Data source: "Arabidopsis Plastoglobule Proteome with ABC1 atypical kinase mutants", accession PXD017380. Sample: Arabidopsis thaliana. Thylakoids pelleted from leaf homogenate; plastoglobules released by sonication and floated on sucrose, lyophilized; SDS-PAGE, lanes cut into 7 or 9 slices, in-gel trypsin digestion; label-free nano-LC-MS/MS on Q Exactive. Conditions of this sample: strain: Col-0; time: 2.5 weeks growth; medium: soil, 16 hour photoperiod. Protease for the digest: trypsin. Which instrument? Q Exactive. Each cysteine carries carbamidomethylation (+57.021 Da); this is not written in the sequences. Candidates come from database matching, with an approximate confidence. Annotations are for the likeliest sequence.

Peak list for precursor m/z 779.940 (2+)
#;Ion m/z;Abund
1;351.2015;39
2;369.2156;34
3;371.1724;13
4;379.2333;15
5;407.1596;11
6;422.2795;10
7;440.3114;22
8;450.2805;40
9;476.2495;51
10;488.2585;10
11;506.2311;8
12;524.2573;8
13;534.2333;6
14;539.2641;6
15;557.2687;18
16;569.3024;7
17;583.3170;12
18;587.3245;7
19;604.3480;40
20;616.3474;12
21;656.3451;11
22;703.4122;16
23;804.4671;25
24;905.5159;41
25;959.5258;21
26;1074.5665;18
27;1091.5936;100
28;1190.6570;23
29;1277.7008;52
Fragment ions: 476.2495 -> y4; 604.3480 -> y5 +K; 703.4122 -> y6 +V; 804.4671 -> y7 +T; 905.5159 -> y8 +T; 1091.5936 -> y9 +W; 1190.6570 -> y10 +V; 1277.7008 -> y11 +S; 369.2156 -> b4; 587.3245 -> y5-NH3; 1074.5665 -> y9-NH3; 351.2015 -> b4-H2O
Suggested sequence: APISVWTTVKPFVN
Conf.: firm, 99%
Chemical formula: C75H115N17O19
Explained intensity: 66%
Cleavages seen: 8 of 13
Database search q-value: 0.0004
Observed mass: 1557.865 Da
Peptide ends: one end was not made by the enzyme
Order not fixed by the main ion series: A1-I3, P11-N14